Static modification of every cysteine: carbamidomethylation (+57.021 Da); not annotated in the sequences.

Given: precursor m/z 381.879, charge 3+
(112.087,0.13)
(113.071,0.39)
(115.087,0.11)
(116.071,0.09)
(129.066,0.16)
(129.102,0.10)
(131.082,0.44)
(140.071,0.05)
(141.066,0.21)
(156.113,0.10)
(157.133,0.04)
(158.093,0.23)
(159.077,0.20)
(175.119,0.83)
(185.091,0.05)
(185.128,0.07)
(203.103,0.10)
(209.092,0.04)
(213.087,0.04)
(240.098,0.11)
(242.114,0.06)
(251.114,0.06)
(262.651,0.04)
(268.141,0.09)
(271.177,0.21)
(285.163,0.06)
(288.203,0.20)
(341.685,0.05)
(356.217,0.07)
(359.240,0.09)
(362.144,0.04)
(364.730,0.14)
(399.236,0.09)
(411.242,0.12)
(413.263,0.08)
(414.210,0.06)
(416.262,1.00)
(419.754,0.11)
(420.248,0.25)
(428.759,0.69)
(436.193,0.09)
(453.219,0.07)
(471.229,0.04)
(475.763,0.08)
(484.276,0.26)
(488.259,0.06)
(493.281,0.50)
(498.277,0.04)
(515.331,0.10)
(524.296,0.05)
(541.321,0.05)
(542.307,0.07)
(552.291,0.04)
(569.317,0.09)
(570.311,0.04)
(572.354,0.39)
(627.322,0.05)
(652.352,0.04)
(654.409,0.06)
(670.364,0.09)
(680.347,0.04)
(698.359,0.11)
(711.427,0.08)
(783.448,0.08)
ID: GTEQRGVGALR 0.99
PTMs: none; Elemental formula: C46H82N18O16; Share of listed intensity explained: 68%; Backbone bonds with an ion: 9 of 10
Peak annotations:
175.119,y(1)
288.203,y(2)
359.240,y(3)
416.262,y(4)
515.331,y(5)
572.354,y(6)
364.730,y(7)^2+
428.759,y(8)^2+
493.281,y(9)^2+
159.077,b(2)
158.093,y(1)-NH3
271.177,y(2)-NH3
399.236,y(4)-NH3
711.427,y(7)-NH3
356.217,y(7)-NH3^2+
420.248,y(8)-NH3^2+
484.276,y(9)-H2O^2+
141.066,b(2)-H2O
131.082,a(2)
129.066,int(GA)
157.133,int(AL-CO)
185.128,int(AL)
414.210,int(EQR)
471.229,int(EQRG)
112.087,immonium R-NH3

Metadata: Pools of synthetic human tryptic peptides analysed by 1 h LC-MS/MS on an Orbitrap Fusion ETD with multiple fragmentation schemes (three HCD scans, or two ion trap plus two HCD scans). Experimental condition: run type: standard. MS/MS fragmentation: HCD. The peptides are synthetic standards.